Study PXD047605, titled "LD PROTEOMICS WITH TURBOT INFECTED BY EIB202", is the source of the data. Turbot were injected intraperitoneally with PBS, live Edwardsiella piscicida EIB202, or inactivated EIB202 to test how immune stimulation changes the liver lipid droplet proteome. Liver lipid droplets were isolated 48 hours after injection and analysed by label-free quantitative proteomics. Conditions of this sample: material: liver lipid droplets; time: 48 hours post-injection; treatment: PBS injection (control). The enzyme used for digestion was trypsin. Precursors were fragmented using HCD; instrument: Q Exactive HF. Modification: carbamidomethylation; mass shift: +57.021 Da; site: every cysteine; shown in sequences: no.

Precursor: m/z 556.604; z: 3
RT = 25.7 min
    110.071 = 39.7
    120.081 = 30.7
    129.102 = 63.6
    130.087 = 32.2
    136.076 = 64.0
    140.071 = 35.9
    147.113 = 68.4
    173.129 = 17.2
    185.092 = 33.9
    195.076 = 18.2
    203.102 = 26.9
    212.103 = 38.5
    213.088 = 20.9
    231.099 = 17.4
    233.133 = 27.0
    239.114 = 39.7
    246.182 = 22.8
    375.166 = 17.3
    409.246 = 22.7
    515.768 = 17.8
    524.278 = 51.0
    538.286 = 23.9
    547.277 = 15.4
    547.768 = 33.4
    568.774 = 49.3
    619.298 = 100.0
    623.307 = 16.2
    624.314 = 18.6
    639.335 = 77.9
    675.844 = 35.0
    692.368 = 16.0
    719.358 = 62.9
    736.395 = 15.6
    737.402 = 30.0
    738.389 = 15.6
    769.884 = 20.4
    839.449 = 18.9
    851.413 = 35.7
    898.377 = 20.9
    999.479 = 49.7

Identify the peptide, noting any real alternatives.
ETSLTHCSLTEYVK
Estimated probability: 99%
Other contenders: none in contention

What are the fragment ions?
147.113 (y1), 246.182 (y2), 409.246 (y3), 538.286 (y4), 639.335 (y5), 839.449 (y7), 999.479 (y8), 568.774 (y9^2+), 619.298 (y10^2+), 675.844 (y11^2+), 719.358 (y12^2+), 769.884 (y13^2+), 231.099 (b2), 129.102 (y1-H2O), 130.087 (y1-NH3), 213.088 (b2-H2O), 898.377 (b8-H2O), 203.102 (a2), 239.114 (TH internal), 110.071 (H immonium), 136.076 (Y immonium)

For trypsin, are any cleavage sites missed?
No missed cleavages.

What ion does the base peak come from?
The ion at m/z 619.298 is y10^2+, corresponding to the last 10 residues (THCSLTEYVK), charge 2+.

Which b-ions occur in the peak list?
b2.